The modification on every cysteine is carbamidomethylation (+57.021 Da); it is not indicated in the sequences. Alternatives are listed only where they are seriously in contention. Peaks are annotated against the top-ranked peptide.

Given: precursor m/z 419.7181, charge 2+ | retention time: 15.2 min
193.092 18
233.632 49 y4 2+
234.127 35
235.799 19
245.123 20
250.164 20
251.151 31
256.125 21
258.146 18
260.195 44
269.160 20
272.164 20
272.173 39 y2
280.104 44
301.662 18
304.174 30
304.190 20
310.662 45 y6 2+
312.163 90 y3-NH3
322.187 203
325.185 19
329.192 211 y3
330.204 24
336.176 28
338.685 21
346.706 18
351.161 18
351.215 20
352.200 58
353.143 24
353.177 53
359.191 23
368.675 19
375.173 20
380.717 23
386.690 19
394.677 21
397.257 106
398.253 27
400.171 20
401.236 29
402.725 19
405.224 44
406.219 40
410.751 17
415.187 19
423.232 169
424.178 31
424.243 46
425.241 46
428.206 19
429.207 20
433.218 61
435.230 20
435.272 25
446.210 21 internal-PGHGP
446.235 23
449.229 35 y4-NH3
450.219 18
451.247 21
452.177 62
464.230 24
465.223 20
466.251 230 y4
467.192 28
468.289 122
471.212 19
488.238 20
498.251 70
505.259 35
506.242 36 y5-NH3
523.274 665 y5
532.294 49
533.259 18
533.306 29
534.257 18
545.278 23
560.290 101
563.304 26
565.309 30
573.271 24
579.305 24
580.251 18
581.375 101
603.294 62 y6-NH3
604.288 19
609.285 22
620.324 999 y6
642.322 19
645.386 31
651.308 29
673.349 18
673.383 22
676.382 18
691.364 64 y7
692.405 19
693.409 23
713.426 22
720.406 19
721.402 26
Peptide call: FAPGHGPR (secure)
Calculated mass: 837.4246 Da; Share of listed intensity explained: 46%; Backbone bonds with an ion: 6 of 7; Protein match: Transmembrane protein 160 (TMEM160, Q9NX00); Observed mass: 837.422 Da; Order taken from the database: P7-R8

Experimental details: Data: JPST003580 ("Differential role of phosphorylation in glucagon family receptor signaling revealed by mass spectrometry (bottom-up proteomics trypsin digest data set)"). The analysed material came from Homo sapiens. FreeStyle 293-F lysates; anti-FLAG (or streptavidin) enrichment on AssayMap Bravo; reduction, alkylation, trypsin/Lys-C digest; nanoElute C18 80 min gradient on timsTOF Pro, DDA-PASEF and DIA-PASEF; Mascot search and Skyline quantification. Experimental condition: strain: FreeStyle 293-F; material: cells; treatment: glucagon (1-29); dose: 1 µM; time: 10 min. Digestion protease: trypsin.